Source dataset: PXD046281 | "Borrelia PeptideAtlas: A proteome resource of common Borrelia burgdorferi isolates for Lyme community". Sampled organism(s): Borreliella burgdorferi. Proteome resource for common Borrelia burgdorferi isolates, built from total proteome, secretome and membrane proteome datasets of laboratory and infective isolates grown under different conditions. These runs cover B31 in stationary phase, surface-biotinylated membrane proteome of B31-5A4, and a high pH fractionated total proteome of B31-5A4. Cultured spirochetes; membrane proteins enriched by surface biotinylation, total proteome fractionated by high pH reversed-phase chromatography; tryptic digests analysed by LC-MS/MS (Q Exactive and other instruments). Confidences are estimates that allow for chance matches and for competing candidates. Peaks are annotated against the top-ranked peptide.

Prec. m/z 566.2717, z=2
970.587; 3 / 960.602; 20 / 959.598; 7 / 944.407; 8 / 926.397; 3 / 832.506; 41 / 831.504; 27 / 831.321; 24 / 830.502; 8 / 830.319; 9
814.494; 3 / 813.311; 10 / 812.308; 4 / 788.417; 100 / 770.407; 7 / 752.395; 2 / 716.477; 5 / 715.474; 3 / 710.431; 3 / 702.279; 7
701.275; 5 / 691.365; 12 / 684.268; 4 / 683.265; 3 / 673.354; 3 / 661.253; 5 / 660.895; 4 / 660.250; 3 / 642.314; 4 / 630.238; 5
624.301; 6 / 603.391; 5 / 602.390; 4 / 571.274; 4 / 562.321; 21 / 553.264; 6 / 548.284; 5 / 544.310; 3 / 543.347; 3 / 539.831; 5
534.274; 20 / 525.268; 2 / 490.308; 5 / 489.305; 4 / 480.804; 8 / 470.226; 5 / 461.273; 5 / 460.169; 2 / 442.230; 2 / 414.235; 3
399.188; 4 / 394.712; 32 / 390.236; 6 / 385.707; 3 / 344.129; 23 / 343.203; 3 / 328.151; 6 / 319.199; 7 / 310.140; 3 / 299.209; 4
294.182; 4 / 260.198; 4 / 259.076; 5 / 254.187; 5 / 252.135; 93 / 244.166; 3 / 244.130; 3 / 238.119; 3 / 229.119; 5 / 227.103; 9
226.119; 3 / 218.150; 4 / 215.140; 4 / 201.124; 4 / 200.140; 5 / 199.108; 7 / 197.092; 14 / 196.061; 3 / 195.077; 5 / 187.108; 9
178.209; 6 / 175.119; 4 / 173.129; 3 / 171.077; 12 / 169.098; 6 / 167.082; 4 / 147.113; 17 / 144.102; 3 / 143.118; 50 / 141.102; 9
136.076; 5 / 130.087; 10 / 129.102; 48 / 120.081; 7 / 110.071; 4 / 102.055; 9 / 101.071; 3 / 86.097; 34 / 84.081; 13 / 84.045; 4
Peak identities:
147.11  y_1
691.37  y_6
788.42  y_7
394.71  y_7++
344.13  b_2
129.10  y_1-H2O
130.09  y_1-NH3
673.35  y_6-H2O
770.41  y_7-H2O
385.71  y_7-H2O++
642.31  int. PTSN(+0.98)LQ
84.05  imm(Q-NH3)
84.08  imm(K-NH3)
86.10  imm(L/I)
101.07  imm(Q)
Best candidate: (+42.01)-WDPTSN(+0.98)LQK, fair; else (+42.01)-WDPTSNLQ(+0.98)K, speculative
These differ only in where the modification sits.
Neutral mass: 1130.529 Da